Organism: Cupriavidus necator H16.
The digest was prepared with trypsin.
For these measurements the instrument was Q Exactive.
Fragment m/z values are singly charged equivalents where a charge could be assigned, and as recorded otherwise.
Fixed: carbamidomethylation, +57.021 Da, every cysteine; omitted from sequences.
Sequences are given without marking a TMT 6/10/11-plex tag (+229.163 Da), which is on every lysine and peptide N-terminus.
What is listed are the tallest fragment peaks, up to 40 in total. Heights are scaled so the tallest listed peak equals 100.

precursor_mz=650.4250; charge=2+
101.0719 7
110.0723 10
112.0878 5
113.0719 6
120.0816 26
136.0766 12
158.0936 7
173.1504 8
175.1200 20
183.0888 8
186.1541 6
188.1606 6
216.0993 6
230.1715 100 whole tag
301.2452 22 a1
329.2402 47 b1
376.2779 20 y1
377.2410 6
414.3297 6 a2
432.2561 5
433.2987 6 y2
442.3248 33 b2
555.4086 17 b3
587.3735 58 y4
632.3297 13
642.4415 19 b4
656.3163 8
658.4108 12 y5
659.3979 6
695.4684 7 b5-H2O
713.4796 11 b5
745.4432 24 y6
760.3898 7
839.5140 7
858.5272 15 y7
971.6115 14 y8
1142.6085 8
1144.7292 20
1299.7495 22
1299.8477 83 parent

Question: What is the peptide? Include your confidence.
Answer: VIISAPGGK
Probability correct: 0.99